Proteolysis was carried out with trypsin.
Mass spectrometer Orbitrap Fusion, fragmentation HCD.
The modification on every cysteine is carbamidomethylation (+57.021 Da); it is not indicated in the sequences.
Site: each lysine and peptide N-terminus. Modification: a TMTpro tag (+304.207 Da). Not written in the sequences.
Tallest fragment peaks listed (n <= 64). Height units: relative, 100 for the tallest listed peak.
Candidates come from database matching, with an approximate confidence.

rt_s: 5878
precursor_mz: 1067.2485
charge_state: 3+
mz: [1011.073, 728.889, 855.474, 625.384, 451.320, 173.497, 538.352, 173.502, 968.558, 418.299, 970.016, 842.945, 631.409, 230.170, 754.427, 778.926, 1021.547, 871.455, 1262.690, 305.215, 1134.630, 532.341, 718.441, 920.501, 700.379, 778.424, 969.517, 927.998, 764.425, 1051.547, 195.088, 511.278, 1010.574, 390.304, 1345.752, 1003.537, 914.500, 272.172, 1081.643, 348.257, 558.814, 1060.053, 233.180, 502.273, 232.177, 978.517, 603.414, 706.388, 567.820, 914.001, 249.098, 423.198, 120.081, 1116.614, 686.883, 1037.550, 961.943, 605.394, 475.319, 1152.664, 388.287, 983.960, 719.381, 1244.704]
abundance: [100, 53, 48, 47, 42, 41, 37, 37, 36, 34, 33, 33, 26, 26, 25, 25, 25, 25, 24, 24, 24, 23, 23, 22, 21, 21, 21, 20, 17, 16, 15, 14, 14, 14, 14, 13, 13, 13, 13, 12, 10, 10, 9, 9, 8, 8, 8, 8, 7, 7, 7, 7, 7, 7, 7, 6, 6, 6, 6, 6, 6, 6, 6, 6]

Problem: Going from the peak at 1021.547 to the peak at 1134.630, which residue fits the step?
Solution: The two peaks differ by 113.083; this matches leucine or isoleucine (L/I), residue mass 113.084.

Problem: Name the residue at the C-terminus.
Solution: It is lysine (K).

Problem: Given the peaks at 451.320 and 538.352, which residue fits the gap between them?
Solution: The gap comes to 87.032. The residue that fits is serine (S), residue mass 87.032.

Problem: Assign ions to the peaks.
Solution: 451.320 [y1]; 538.352 [y2]; 625.384 [y3]; 754.427 [y4]; 855.474 [y5]; 968.558 [y6]; 1081.643 [y7]; 1244.704 [y8]; 1345.752 [y9]; 418.299 [b1]; 532.341 [b2]; 631.409 [b3]; 718.441 [b4]; 920.501 [b6]; 1021.547 [b7]; 1134.630 [b8]; 1262.690 [b9]; 700.379 [b10^2+]; 728.889 [b11^2+]; 778.424 [b12^2+]; 842.945 [b13^2+]; 871.455 [b14^2+]; 927.998 [b15^2+]; 978.517 [b16^2+]; 1060.053 [b17^2+]; 1003.537 [b7-H2O]; 970.016 [b16-NH3^2+]; 1051.547 [b17-NH3^2+]; 390.304 [a1]; 603.414 [a3]; 195.088 [int HG]; 423.198 [int HGVE]; 305.215 [cleaved tag]; 778.926 [b12^2+ isotope]

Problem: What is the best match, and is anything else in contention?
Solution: LNVSSDTIQHGVEGLTYLLTESSK
Probability: 99%

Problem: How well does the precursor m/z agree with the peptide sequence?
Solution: The calculated m/z is 1067.2496, so the error is -1.0 ppm.

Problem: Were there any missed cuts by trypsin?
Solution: Missed cleavages: none.

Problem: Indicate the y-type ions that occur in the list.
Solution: y1, y2, y3, y4, y5, y6, y7, y8 and y9.